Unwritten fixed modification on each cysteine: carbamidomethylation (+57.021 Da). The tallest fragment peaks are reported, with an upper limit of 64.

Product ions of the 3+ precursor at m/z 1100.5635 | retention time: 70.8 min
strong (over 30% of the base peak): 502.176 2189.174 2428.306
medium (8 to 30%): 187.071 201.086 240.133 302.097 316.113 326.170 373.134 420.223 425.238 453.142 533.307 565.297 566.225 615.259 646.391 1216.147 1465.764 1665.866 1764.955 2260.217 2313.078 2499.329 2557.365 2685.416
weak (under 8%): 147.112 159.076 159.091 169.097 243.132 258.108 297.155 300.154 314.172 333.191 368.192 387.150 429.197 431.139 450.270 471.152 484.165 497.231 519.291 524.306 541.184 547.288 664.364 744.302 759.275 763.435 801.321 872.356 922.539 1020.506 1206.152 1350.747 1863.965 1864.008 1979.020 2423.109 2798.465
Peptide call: DADAEIEGAPAAPLDVVSLDANKDYIIISWK
Posterior probability: 0.99
Modifications: none | Chemical formula: C148H231N35O50 | Theoretical neutral mass: 3298.6609 Da | Precursor error: +2.4 ppm | Intensity explained: 80% | Cleavages seen: 23 of 30 | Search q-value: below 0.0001 | Protein match: Myomesin-1 (Myom1, Q62234) | Precursor neutral mass: 3298.669 Da | Order not fixed by the main ion series: D1-A2, P10-A11, P13-L14, S18-L19, A21-K23, Y25-I26
Labelled peaks: y1 at 147.112, y2 at 333.191, y3 at 420.223, y4 at 533.307, y5 at 646.391, y7 at 922.539, y8^2 at 519.291, y11 at 1350.747, y12 at 1465.764, y14 at 1665.866, y15 at 1764.955, y16 at 1864.008, y17 at 1979.020, y19 at 2189.174, y20 at 2260.217, y22 at 2428.306, y23 at 2499.329, y25 at 2685.416, y26 at 2798.465, b2 at 187.071, b3 at 302.097, b4 at 373.134, b5 at 502.176, b6 at 615.259, b7 at 744.302, b8 at 801.321, b9 at 872.356, y22-NH3^2 at 1206.152, b5-H2O at 484.165, a2 at 159.076, int. AP at 169.097, int. AE at 201.086, int. APA at 240.133, int. EI at 243.132, int. ADA at 258.108, int. GAPA at 297.155, int. IEG at 300.154, int. AEI at 314.172, int. DAE at 316.113, int. PLD at 326.170, int. ADAE at 387.150, int. PLDV at 425.238, int. DAEI at 429.197, int. PAAPL at 450.270, int. PLDVV at 524.306, int. PAAPLD at 565.297, imm(W) at 159.091

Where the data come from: Species: Mus musculus. The study characterises a CRISPR-edited mouse carrying the titin A178D missense variant, which is linked to non-compaction and dilated cardiomyopathy, to find the disease mechanism. Unsupervised proteomics compared hearts from wild-type and homozygous A178D littermates, with the myofilament and cytoplasmic protein fractions analysed separately. Recorded for this sample: material: heart. The protease used was trypsin. Analysis was carried out on Q Exactive.